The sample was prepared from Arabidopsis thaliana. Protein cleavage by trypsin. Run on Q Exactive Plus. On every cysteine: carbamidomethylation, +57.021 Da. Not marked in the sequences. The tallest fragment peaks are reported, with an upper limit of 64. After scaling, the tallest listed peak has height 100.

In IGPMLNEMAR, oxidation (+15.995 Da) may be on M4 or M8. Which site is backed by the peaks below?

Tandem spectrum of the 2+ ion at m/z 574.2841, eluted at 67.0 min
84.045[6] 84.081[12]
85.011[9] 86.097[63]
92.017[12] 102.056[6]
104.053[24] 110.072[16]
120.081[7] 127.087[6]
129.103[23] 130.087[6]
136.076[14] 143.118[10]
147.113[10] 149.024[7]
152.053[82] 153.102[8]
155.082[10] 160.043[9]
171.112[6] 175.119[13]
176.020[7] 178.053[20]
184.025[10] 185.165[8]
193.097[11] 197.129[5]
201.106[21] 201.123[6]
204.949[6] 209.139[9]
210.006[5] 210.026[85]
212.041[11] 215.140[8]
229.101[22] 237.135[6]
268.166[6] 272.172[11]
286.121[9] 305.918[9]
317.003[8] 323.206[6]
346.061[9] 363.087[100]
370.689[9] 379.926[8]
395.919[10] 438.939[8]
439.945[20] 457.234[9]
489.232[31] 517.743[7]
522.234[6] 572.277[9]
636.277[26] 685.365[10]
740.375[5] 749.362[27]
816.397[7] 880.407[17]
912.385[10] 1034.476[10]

The peptide is IGPMLNEM[Oxidation]AR; the site is M8. The ion evidence from y4 at 522.234, y5 at 636.277 and y6 at 749.362 matches a modified M8 and not a modification on M4.

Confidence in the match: very high, 99%
Fragment annotation:
imm L/I: 86.097
y8(2+): 489.232
y6: 749.362
y5: 636.277
imm M: 104.053
y7: 880.407
y1: 175.119
a2: 143.118
y9: 1034.476
y6-CH4SO: 685.365
int. GPM: 286.121
y5-CH4SO: 572.277
y8-CH4SO(2+): 457.234
b2-H2O: 153.102
y9(2+): 517.743
y4: 522.234
imm E-H2O: 84.045
b2: 171.112
b3: 268.166
imm E: 102.056